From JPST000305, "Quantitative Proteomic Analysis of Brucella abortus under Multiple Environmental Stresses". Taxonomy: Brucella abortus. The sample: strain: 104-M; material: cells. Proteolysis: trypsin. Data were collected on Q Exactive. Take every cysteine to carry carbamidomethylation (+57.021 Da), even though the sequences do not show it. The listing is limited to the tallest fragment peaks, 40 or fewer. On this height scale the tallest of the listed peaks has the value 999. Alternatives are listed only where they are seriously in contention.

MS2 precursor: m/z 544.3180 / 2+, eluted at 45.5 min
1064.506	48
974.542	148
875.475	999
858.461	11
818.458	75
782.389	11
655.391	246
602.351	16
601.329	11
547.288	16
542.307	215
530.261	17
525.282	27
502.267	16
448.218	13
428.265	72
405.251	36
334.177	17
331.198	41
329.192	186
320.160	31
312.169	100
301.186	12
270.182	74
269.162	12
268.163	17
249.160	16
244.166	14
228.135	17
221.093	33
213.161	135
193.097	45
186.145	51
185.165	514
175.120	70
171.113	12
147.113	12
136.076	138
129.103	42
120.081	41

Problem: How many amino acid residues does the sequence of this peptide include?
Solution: It contains 10 residues.

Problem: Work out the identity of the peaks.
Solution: 175.120: y(1) +R | 329.192: y(3) +PG | 428.265: y(4) +V | 542.307: y(5) +N | 655.391: y(6) +L | 818.458: y(7) +Y | 875.475: y(8) +G | 974.542: y(9) +V | 213.161: b(2) +IV | 270.182: b(3) +G | 312.169: y(3)-NH3 | 525.282: y(5)-NH3 | 185.165: a(2) | 193.097: int. GY-CO | 221.093: int. GY | 228.135: int. LN | 320.160: int. VGY | 334.177: int. GYL | 448.218: int. GYLN | 136.076: immonium Y

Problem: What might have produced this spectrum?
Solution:
1. IVGYLNVPGR (confident, 99%)

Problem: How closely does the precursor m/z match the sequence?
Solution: By calculation the m/z is 544.3166, which means an error of +2.6 ppm.

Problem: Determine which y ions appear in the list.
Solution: y1, y3, y4, y5, y6, y7, y8 and y9.

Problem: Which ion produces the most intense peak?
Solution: m/z 875.475 represents y(8), namely the last 8 residues (GYLNVPGR), charge 1+.